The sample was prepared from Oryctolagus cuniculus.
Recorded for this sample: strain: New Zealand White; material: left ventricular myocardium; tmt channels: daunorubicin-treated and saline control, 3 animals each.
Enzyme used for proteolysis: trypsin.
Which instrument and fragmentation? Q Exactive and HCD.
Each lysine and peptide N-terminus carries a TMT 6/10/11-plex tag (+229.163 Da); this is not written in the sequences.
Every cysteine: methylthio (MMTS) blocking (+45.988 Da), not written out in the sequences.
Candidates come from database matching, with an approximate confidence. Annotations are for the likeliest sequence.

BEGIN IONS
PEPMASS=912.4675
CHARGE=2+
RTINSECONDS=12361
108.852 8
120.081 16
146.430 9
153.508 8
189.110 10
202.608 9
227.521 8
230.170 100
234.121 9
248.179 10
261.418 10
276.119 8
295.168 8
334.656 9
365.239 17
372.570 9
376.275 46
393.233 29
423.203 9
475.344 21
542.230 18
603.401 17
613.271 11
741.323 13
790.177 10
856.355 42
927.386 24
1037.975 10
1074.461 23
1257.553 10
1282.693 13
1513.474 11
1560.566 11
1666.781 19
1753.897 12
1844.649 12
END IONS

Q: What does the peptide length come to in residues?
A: Residues: 11.

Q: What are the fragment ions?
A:
y1 +K: 376.275
y2 +V: 475.344
y3 +Q: 603.401
y9: 1282.693
b1 +Y: 393.233
b2 +C: 542.230
b3 +A: 613.271
b4 +Q: 741.323
b5 +D: 856.355
b6 +A: 927.386
b7 +F: 1074.461
a1: 365.239
int FFQ: 423.203
imm F: 120.081
whole tag: 230.170

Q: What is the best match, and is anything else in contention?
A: YCAQDAFFQVK
Match probability: 99%

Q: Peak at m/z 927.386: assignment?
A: Peak at m/z 927.386, assigned b6: the first 6 residues (YCAQDA), charge 1+.